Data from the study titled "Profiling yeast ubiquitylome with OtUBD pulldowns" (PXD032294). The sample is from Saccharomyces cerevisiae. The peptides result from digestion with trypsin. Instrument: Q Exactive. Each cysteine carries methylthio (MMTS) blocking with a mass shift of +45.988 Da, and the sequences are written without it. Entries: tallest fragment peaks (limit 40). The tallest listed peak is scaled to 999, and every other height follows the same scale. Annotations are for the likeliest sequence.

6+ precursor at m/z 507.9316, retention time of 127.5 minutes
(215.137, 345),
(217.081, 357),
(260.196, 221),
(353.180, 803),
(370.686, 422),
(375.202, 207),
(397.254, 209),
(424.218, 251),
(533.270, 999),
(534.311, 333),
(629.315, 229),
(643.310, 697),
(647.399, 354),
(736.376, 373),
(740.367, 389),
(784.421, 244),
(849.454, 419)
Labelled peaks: y2+ = 260.20; y3+ = 397.25; y4+ = 534.31; y5+ = 647.40; y7+ = 849.45; y9++ = 533.27; b7+ = 784.42; b3-H2O+ = 353.18; b4-H2O+ = 424.22; b12-H2O++ = 629.32; b14-H2O++ = 736.38; a2+ = 215.14; int SE = 217.08
Best hit: EIQAVKDDPAAHITLEFVSESDIHHLK, 0.90
Mass error: +0.0 ppm
Bond coverage: 7 of 26
Protein match: Ubiquitin-conjugating enzyme E2 1 (UBC1, P21734)
Position in protein: 10-36
Taxon: Saccharomyces cerevisiae
Neutral mass: 3041.546 Da